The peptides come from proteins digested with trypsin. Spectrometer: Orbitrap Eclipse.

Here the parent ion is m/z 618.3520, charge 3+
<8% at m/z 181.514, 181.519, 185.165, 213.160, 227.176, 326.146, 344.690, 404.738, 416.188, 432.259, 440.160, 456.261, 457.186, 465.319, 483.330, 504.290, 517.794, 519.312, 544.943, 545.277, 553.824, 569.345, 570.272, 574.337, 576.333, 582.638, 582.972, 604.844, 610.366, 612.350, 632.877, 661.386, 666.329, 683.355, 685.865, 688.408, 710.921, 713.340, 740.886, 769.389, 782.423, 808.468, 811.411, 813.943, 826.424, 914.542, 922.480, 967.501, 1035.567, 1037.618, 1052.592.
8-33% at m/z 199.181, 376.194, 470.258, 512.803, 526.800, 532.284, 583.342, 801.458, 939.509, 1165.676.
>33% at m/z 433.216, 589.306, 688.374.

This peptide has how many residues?
19 amino acid residues.

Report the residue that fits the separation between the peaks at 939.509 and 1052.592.
They sit 113.083 apart, and that matches leucine or isoleucine (L/I) (residue mass 113.084).

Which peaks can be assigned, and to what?
  376.194 y4
  433.216 y5
  532.284 y6
  589.306 y7
  688.374 y8
  344.690 y8++
  801.458 y9
  914.542 y10
  685.865 y15++
  813.943 y17++
  227.176 b2
  483.330 b4
  808.468 b8
  404.738 b8++
  939.509 b9
  470.258 b9++
  1052.592 b10
  526.800 b10++
  1165.676 b11
  583.342 b11++
  632.877 b12++
  661.386 b13++
  710.921 b14++
  416.188 y5-NH3
  740.886 y16-H2O++
  465.319 b4-H2O
  922.480 b9-NH3
  1035.567 b10-NH3
  517.794 b10-H2O++
  574.337 b11-H2O++
  199.181 a2
  612.350 prec-H2O+++
  185.165 int LV-CO
  213.160 int LV
  326.146 int PGGN
  457.186 int PGGNM
  570.272 int PGGNML

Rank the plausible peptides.
1. LLKQPGGNMLLVGVGGSGR (prob. 0.99)